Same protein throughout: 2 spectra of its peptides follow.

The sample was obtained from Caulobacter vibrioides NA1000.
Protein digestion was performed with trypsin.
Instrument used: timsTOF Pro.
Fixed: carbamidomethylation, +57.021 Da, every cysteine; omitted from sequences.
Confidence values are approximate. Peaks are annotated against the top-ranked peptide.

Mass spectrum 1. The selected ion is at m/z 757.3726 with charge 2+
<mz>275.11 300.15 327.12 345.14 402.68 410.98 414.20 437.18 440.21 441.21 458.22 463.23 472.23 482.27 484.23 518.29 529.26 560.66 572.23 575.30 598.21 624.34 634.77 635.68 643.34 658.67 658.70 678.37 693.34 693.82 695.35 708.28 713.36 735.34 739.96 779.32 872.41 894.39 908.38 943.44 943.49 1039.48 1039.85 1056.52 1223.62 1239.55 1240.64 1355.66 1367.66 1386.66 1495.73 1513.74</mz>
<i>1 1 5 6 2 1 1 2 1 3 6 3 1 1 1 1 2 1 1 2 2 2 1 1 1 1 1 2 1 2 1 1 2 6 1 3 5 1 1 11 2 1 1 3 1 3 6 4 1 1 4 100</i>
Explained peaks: int DAL at 300.15, b4-H2O at 327.12, b4 at 345.14, b5-H2O at 440.21, b5 at 458.22, y8-H2O++ at 463.23, y8++ at 472.23, y4 at 518.29, b7-H2O at 624.34, y6 at 735.34, y7 at 872.41, y8 at 943.44, y9-NH3 at 1039.48, y9 at 1056.52, y11-NH3 at 1223.62, b12 at 1239.55, y11 at 1240.64, y12 at 1355.66, b13 at 1367.66, parent at 1513.74
Match: SADALIAHCGQDKK
Chance of being right: 0.99

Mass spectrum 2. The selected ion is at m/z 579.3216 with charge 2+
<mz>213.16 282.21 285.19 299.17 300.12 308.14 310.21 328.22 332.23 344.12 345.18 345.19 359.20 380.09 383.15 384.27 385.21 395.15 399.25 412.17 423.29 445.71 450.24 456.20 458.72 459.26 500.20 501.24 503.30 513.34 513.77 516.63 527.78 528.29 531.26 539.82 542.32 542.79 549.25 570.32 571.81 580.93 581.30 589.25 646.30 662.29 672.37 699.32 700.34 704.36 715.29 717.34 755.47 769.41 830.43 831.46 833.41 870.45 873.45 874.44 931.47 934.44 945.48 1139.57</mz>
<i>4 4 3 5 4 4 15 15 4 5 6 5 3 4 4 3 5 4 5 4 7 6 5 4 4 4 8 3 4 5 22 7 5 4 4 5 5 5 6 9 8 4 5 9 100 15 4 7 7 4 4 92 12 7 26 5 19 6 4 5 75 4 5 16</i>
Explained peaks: b3-H2O at 310.21, b3 at 328.22, y3-H2O at 345.18, b4-H2O at 423.29, int PGEES at 500.20, y10-H2O++ at 513.77, y5 at 549.25, parent-H2O++ at 570.32, y6 at 646.30, y7-H2O at 699.32, y7 at 717.34, y8 at 830.43, y9 at 931.47
Match: LITIAPGEESK
Chance of being right: 0.99

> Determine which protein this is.
3-dehydroquinate synthase (aroB, B8H332).

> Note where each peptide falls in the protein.
LITIAPGEESK (69-79), SADALIAHCGQDKK (319-332).

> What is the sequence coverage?
A total of 25 of 370 residues (7%).